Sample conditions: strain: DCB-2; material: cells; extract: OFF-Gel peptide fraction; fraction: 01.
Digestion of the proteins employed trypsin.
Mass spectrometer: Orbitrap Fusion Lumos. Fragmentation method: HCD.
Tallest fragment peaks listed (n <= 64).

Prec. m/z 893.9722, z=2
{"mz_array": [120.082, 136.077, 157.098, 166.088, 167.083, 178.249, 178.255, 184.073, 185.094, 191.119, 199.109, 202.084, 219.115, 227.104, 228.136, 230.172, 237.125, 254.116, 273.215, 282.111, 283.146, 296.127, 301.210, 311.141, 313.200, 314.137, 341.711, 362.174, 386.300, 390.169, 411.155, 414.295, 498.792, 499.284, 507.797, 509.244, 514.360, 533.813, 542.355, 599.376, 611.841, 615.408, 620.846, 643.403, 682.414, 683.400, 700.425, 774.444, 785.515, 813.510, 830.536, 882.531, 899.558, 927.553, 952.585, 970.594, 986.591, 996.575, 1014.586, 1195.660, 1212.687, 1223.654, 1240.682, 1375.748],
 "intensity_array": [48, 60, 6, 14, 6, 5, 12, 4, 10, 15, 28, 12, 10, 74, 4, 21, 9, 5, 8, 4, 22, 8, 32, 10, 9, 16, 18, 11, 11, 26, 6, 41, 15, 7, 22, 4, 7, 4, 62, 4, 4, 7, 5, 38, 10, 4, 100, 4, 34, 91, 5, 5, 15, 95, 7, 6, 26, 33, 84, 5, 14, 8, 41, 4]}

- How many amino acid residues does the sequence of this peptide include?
  14 residues.

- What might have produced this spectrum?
  (+229.16)-AIQTGLNSPEYFAF (confident, 99%)

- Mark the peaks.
  166.088	y1
237.125	y2
301.210	b1
414.295	b2
542.355	b3
643.403	b4
700.425	b5
813.510	b6
927.553	b7
1014.586	b8
1240.682	b10
219.115	y2-H2O
682.414	b5-H2O
683.400	b5-NH3
996.575	b8-H2O
1223.654	b10-NH3
273.215	a1
386.300	a2
514.360	a3
615.408	a4
785.515	a6
899.558	a7
986.591	a8
1212.687	a10
157.098	internal-SP-CO
167.083	internal-SP-H2O
184.073	internal-NS-H2O
185.094	internal-SP
199.109	internal-PE-CO
202.084	internal-NS
227.104	internal-PE
228.136	internal-LN
283.146	internal-YF-CO
296.127	internal-SPE-H2O
311.141	internal-YF
314.137	internal-SPE
390.169	internal-PEY
120.082	Imm-F
136.077	Imm-Y
230.172	tag ion